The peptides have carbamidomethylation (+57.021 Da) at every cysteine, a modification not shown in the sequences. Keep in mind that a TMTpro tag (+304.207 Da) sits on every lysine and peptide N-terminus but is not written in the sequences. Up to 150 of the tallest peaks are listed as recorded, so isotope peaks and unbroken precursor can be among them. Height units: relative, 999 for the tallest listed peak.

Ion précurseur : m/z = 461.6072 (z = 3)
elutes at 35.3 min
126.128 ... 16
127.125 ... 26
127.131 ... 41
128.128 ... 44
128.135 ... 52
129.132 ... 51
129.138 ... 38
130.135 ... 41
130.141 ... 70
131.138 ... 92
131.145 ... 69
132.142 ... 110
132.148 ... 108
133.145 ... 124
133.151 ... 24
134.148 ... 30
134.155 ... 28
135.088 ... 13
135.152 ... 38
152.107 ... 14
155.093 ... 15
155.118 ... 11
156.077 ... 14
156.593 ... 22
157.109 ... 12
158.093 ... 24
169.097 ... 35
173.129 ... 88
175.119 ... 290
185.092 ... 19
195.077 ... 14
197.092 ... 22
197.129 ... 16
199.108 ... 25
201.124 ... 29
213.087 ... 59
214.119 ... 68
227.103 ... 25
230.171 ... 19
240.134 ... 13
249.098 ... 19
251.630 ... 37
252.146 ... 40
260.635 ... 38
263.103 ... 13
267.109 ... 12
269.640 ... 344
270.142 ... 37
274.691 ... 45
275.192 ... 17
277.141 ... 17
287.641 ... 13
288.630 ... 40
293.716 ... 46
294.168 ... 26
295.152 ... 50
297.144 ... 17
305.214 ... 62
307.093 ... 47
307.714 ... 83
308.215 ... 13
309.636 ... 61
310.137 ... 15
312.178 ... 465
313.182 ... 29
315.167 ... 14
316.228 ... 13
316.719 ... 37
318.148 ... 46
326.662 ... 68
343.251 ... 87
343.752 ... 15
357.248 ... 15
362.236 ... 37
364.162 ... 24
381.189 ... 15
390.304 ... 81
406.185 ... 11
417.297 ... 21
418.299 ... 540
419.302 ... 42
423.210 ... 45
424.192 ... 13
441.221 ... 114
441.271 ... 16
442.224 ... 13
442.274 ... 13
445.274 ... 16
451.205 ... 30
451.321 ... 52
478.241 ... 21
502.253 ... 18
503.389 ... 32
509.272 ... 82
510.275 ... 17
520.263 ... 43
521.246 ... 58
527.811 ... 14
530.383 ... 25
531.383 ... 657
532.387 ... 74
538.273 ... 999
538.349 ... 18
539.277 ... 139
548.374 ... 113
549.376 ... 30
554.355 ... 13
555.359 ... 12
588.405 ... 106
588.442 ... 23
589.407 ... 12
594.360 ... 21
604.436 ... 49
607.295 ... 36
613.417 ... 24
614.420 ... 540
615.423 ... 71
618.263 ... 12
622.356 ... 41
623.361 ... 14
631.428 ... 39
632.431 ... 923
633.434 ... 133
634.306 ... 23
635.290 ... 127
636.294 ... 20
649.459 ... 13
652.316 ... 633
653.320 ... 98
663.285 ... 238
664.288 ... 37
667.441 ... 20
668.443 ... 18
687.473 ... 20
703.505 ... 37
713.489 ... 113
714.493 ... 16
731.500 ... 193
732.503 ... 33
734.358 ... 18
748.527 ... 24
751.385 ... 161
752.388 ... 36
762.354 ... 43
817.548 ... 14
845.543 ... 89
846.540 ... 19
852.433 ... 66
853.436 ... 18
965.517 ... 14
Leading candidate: LLTVNPEHR
Confidence: 99%
PTMs: only the fixed ones
Chemical formula: C55[13C]7H104N16[15N]2O17
Precursor mass error: -0.3 ppm
Cleavages seen: 8 of 8
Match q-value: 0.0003
Species: Mus musculus
Residues whose order the peaks leave open: none
Labelled peaks: 126.128 tag reporter, 127.125 tag reporter, 127.131 tag reporter, 128.128 tag reporter, 128.135 tag reporter, 129.132 tag reporter, 129.138 tag reporter, 130.135 tag reporter, 130.141 tag reporter, 131.138 tag reporter, 131.145 tag reporter, 132.142 tag reporter, 132.148 tag reporter, 133.145 tag reporter, 133.151 tag reporter, 134.148 tag reporter, 134.155 tag reporter, 135.152 tag reporter, 156.593 y2++, 157.109 y1-H2O, 158.093 y1-NH3, 173.129 int(TV-CO), 175.119 y1, 199.108 int(PE-CO), 201.124 int(TV), 214.119 int(VN), 227.103 int(PE), 249.098 int(EH-H2O), 260.635 y4-H2O++, 267.109 int(EH), 269.640 y4++, 270.142 y4++ isotope, 294.168 y2-H2O, 295.152 y2-NH3, 305.214 tag ion, 312.178 y2, 313.182 y2 isotope, 315.167 int(TVN), 318.148 y5-NH3++, 326.662 y5++, 364.162 int(PEH), 390.304 a1, 418.299 b1, 419.302 b1 isotope, 423.210 y3-H2O, 424.192 y3-NH3, 441.221 y3, 442.224 y3 isotope, 503.389 a2, 520.263 y4-H2O, 521.246 y4-NH3, 531.383 b2, 532.387 b2 isotope, 538.273 y4, 539.277 y4 isotope, 604.436 a3, 614.420 b3-H2O, 615.423 b3-H2O isotope, 632.431 b3, 633.434 b3 isotope, 634.306 y5-H2O, 635.290 y5-NH3, 636.294 y5-NH3 isotope, 652.316 y5, 653.320 y5 isotope, 703.505 a4, 713.489 b4-H2O, 714.493 b4-H2O isotope, 731.500 b4, 732.503 b4 isotope, 734.358 y6-NH3, 751.385 y6, 752.388 y6 isotope, 817.548 a5, 845.543 b5, 846.540 b5 isotope, 852.433 y7, 853.436 y7 isotope, 965.517 y8

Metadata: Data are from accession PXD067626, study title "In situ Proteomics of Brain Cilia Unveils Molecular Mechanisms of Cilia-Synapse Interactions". Species of origin: Mus musculus. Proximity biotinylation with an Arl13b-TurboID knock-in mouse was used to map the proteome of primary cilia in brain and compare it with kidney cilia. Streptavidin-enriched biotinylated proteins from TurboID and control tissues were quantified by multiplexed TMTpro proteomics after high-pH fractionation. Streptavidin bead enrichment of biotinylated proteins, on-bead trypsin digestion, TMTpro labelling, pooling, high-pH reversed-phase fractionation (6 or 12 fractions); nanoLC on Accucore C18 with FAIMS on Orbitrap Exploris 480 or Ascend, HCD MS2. Experimental condition: extract: streptavidin-enriched biotinylated proteins; fraction: fraction 7. Digestion: trypsin. The data were collected using HCD fragmentation.